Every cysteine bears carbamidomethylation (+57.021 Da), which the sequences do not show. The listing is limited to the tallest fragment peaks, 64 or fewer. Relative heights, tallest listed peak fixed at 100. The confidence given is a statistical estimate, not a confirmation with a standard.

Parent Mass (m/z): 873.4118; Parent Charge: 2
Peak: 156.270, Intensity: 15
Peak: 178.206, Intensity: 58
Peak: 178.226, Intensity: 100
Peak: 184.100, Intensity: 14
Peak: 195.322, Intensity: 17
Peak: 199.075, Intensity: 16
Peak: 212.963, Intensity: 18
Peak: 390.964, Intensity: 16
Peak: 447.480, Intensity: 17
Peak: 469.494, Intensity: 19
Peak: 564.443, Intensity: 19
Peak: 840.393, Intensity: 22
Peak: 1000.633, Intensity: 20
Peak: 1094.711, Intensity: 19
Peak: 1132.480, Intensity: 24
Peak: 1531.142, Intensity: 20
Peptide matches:
1) ASVK(+114.04)NYEGMIDNYK [60%]
Measured neutral mass: 1744.809 Da
Interpreted peaks: 840.393 y7 | 1132.480 y9

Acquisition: The specimen is from Homo sapiens. Sample conditions: strain: HEK293T; material: cells; genotype: mysterin RZ finger mutant (H4509A) overexpression; extract: K-ε-GG ubiquitin remnant peptide enrichment. Cleaved with trypsin. The measurements used Orbitrap Fusion Lumos as the mass spectrometer and HCD for fragmentation.